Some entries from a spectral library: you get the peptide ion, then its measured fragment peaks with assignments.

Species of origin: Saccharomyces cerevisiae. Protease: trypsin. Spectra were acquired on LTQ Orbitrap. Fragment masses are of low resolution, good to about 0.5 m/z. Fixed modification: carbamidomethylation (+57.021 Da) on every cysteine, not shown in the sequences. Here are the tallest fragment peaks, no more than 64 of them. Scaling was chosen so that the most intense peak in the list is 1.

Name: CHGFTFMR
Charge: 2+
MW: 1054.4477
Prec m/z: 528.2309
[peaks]
- 175.16 (0.01)
- 253.07 (0.04)
- 280.19 (0.02)
- 281.11 (0.06) "b2-17"
- 298.12 (0.15) "b2"
- 338.28 (0.02)
- 355.27 (0.02)
- 448.43 (0.06) "y7^2"
- 453.40 (0.02) "y3"
- 465.37 (0.10)
- 466.51 (0.08)
- 473.63 (0.02)
- 474.36 (0.02)
- 485.39 (0.01)
- 491.72 (0.03)
- 492.57 (0.02)
- 496.75 (0.01)
- 497.70 (0.01)
- 500.79 (0.01)
- 501.80 (0.03)
- 502.44 (0.03)
- 503.65 (0.01)
- 504.57 (0.01)
- 506.04 (0.04)
- 507.06 (0.02)
- 508.37 (0.02)
- 509.64 (0.06)
- 510.72 (0.93)
- 511.40 (0.19)
- 512.49 (0.03)
- 513.53 (0.04)
- 514.63 (0.06)
- 515.64 (0.03)
- 516.72 (0.07)
- 517.87 (0.10)
- 519.49 (1.00) "precursor-18^2"
- 520.38 (0.11)
- 554.36 (0.05) "y4"
- 559.18 (0.01)
- 568.38 (0.01)
- 580.82 (0.01)
- 585.13 (0.01)
- 596.92 (0.01)
- 622.07 (0.02)
- 626.65 (0.01)
- 665.60 (0.02)
- 683.54 (0.03) "y5-18"
- 684.37 (0.02)
- 690.04 (0.02)
- 701.43 (0.05) "y5"
- 758.35 (0.38) "y6"
- 759.36 (0.06) "y6 13C"
- 881.25 (0.02)
Reliability: high, 99%